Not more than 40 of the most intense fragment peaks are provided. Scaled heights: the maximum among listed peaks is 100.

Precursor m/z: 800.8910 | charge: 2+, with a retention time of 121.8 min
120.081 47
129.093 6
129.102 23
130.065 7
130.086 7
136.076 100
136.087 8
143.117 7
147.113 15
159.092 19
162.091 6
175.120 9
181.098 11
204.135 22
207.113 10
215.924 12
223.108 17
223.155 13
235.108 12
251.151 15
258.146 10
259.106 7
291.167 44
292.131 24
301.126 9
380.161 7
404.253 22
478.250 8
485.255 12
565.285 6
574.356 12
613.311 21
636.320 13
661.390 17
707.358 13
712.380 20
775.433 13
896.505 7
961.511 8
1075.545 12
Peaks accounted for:
120.081 F immonium
129.102 y1-18
130.086 y1-17
136.076 Y immonium
147.113 y1
159.092 W immonium
204.135 y2
207.113 a2
235.108 b2
258.146 int. SGL
259.106 int. NSG
291.167 y3
292.131 int. YQ
380.161 b3-18
404.253 y4
574.356 y6
661.390 y7
775.433 y8
961.511 y9
1075.545 y10
Match: FSYQNWNSGLLSGK (confidence 99%)
Molecular formula: C73H105N19O22
Calculated mass: 1599.7682 Da
Mass error: -0.4 ppm
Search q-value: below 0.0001
Protein: Exported protein (PMI3386, B4F287)
Species: Proteus mirabilis
Measured neutral mass: 1599.767 Da

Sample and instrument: The study's record names Candida albicans and Proteus mirabilis HI4320. The peptides come from proteins digested with trypsin. Acquired on Q Exactive HF.